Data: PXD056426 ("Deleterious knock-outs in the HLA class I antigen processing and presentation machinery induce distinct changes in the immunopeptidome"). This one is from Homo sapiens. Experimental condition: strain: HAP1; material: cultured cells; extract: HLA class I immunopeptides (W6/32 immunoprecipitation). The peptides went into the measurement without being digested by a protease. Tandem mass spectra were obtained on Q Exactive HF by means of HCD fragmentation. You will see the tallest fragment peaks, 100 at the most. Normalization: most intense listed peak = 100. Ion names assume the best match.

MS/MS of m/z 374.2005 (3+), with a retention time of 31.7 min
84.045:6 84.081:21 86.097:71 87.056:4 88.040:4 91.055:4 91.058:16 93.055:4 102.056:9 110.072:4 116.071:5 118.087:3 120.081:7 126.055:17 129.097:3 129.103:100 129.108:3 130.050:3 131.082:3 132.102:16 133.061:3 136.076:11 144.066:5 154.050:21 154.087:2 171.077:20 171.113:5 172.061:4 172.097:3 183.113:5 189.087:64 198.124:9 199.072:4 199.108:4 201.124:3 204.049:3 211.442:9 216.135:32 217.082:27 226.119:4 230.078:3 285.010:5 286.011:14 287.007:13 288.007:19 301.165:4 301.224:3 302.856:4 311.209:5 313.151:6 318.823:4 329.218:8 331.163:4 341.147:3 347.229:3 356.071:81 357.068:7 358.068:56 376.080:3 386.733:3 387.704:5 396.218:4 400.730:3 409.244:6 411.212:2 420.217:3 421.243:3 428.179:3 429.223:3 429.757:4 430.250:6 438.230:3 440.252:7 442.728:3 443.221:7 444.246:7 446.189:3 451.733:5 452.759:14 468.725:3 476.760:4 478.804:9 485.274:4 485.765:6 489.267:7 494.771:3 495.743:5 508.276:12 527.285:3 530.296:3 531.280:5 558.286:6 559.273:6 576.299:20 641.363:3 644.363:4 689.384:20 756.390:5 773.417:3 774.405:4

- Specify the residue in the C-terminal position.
  Leucine or isoleucine [L/I].

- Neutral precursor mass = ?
  Neutral mass: 1119.580 Da; formula: (m/z − 1.00728) × 3.

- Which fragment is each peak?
    86.097 immonium L/I
  189.087 a2
  217.082 b2
  84.081 immonium K-17
  576.299 y5
  689.384 y6
  132.102 y1
  452.759 y8(2+)
  508.276 y9-18(2+)
  102.056 immonium E
  329.218 internal SKL
  444.246 y8-17(2+)
  489.267 y4
  84.045 immonium E-18
  409.244 y7(2+)
  559.273 y5-17
  313.151 internal SKD-18
  558.286 y5-18
  311.209 internal SKL-18
  199.072 b2-18
  88.040 immonium D
  331.163 internal SKD
  87.056 immonium N
  429.223 b8-18(2+)
  438.230 b8(2+)
  400.730 y7-17(2+)
  527.285 b5-18

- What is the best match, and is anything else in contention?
  SESKLSKDNL (prob. 99%)